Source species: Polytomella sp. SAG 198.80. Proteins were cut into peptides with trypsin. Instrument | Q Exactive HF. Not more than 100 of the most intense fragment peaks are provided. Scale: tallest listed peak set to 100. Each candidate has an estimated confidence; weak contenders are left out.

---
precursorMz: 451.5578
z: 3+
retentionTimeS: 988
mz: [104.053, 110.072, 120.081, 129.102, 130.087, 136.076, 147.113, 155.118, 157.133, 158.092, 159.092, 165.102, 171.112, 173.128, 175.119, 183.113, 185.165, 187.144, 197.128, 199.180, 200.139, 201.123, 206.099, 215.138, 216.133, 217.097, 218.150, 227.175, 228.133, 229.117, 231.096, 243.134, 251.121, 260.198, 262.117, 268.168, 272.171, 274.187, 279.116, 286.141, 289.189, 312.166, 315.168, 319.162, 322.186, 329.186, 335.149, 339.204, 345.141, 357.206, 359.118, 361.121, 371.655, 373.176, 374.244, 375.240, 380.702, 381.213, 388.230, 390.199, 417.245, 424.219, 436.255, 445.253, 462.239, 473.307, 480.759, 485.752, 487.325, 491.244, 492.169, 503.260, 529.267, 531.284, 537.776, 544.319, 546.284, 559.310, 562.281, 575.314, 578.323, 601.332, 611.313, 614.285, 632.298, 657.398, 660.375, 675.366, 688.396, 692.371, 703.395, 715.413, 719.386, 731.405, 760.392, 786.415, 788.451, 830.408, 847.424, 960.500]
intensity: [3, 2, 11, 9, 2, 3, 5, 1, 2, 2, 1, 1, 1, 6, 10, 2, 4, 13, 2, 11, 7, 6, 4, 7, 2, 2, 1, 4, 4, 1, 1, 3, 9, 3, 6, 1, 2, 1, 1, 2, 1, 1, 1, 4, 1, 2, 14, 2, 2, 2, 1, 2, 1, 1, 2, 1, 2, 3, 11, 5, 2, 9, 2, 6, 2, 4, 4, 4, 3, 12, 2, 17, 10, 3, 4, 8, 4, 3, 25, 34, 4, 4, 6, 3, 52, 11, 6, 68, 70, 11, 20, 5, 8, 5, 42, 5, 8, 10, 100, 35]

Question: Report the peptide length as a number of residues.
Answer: 11 amino acid residues.

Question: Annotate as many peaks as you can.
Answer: 104.053 (imm(M)), 120.081 (imm(F)), 158.092 (y1-NH3), 173.128 (int LS-CO), 175.119 (y1), 183.113 (int LS-H2O), 200.139 (int NL-CO), 201.123 (int LS), 216.133 (int SK), 228.133 (int NL), 251.121 (a2), 262.117 (int FN), 274.187 (y2), 279.116 (b2), 315.168 (int NLS), 359.118 (int EDN), 380.702 (y6++), 388.230 (y3), 424.219 (y7++), 480.759 (y8++), 503.260 (y4), 529.267 (y9-NH3++), 537.776 (y9++), 611.313 (y10++), 614.285 (y5-H2O), 632.298 (y5), 760.392 (y6), 830.408 (y7-NH3), 847.424 (y7), 960.500 (y8)

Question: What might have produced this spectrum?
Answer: MFNLSKEDNVR
Confidence: 0.99

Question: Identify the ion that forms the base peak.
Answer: Ion y7 is the peak at m/z 847.424: the last 7 residues (SKEDNVR), charge 1+.

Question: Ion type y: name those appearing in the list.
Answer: y1, y2, y3, y4, y5, y6, y7, y8, y9 and y10.